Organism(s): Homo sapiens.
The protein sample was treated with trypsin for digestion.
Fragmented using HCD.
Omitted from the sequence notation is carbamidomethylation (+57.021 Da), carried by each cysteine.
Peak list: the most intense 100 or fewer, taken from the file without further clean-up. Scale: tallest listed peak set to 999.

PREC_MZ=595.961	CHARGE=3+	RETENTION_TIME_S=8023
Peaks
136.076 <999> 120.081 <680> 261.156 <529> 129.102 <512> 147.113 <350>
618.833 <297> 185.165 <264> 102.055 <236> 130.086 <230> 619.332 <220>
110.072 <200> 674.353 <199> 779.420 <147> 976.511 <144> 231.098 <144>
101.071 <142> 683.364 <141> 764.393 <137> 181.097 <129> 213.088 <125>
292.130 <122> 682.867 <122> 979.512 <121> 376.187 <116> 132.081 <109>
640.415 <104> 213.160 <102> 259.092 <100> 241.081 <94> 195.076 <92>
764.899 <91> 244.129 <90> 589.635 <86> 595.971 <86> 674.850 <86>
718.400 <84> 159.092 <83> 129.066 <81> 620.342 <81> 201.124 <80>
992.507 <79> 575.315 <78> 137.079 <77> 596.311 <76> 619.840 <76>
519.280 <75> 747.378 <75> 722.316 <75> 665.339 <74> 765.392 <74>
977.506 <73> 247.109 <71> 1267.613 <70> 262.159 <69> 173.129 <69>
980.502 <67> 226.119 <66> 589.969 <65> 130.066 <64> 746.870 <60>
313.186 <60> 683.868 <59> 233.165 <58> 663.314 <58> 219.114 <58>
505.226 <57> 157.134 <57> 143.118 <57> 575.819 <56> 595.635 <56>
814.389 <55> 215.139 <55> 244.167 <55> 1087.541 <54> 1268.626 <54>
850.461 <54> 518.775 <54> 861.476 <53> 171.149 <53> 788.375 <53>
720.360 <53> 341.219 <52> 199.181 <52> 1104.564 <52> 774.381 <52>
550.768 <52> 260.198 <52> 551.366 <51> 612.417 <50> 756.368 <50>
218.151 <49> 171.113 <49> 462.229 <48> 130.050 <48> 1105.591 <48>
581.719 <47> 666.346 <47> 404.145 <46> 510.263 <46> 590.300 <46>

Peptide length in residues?
14 residues long.

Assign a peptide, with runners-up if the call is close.
EEYQSLIRYVEN[Deamidated]NK, good

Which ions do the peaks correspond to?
[(101.071, "imm Q"), (102.055, "a(1)"), (129.102, "y(1)-H2O"), (130.086, "y(1)-NH3"), (136.076, "imm Y"), (137.079, "imm Y 13C"), (147.113, "y(1)"), (231.098, "a(2)"), (241.081, "b(2)-H2O"), (244.129, "y(2)-NH3"), (259.092, "b(2)"), (261.156, "y(2)"), (262.159, "y(2) 13C"), (376.187, "y(3)"), (404.145, "b(3)-H2O"), (462.229, "y(7) 2+"), (505.226, "y(4)"), (510.263, "b(8) 2+"), (518.775, "y(8) 2+"), (575.315, "y(9) 2+"), (575.819, "y(9) 2+ 13C"), (618.833, "y(10) 2+"), (619.332, "y(10) 2+ 13C"), (674.353, "y(11)-NH3 2+"), (674.850, "y(11)-NH3 2+ 13C"), (682.867, "y(11) 2+"), (683.364, "y(11) 2+ 13C"), (683.868, "y(11) 2+ 13C2"), (764.393, "y(12) 2+"), (764.899, "y(12) 2+ 13C")]

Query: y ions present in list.
y1, y2, y3, y4, y7, y8, y9, y10, y11 and y12.

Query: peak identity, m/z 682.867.
The peak at m/z 682.867 comes from y(11) 2+, that is, the last 11 residues (QSLIRYVENNK), charge 2+.

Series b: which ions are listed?
b2 and b8.

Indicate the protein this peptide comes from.
Ubiquitin-fold modifier-conjugating enzyme 1 (UFC1, Q9Y3C8), residues 34 to 47.